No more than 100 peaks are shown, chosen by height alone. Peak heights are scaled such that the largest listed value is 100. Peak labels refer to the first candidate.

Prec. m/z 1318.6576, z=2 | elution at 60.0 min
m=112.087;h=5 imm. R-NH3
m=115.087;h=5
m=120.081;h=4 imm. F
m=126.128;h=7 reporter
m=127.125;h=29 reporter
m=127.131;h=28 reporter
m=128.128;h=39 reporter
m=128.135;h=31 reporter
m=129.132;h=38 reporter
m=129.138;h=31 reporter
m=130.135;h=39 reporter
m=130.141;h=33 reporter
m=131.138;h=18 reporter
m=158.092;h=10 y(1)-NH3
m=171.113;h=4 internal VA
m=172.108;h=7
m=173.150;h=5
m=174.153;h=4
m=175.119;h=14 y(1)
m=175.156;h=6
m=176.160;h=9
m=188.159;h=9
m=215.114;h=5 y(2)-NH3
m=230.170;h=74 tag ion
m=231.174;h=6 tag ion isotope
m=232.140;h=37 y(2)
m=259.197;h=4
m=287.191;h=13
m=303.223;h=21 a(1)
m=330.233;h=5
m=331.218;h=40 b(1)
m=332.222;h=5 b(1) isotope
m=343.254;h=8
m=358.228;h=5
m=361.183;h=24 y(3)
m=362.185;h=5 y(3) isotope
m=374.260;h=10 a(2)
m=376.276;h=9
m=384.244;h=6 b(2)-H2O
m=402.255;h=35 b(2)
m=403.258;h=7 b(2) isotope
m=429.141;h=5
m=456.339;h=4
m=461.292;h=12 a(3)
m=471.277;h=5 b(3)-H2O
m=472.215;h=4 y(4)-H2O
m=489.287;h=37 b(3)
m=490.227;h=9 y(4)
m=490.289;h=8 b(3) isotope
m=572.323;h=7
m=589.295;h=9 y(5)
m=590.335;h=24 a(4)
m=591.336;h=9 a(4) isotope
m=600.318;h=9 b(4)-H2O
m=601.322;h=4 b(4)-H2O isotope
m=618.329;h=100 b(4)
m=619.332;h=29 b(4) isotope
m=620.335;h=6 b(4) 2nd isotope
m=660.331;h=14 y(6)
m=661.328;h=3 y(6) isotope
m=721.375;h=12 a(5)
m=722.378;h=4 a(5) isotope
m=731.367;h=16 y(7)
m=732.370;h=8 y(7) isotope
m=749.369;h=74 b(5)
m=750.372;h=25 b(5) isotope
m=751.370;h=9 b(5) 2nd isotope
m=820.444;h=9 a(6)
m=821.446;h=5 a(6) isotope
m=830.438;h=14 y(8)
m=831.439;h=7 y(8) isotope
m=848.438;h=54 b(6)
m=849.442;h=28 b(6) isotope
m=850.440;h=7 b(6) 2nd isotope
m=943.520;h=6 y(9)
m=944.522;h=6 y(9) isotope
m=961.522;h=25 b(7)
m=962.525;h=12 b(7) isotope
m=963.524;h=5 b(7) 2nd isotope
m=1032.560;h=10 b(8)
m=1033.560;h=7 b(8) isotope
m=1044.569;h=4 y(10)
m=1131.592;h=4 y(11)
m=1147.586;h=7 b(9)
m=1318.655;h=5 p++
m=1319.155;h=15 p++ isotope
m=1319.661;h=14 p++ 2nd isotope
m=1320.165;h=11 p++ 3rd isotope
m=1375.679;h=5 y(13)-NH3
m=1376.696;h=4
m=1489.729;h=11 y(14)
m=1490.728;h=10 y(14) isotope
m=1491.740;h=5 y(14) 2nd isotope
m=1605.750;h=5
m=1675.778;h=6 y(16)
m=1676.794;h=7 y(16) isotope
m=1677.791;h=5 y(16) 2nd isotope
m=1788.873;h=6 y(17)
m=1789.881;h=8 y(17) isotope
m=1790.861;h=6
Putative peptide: (+229.16)-TASEMVLADD(-18.01)NFSTIVAAVEEGR
Probability correct: 0.90
Monoisotopic mass: 2635.3002 Da
Explained intensity: 92%
Observed mass: 2635.301 Da
Order not shown by the fragments: D10-F12

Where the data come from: Sample origin: Mus musculus. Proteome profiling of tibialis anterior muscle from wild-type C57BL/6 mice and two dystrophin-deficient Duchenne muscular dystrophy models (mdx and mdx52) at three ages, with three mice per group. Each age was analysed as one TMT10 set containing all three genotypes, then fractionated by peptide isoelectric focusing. Sample details: strain: C57BL/6 background; material: tibialis anterior muscle; health: mixed: healthy and Duchenne muscular dystrophy models; time: 16 weeks of age; multiplexed genotypes: wild type, mdx, mdx52 (3 mice each); fraction: IEF fraction 15. Enzyme used for proteolysis: trypsin. The fragmentation method was HCD, and the measurements were made on Q Exactive.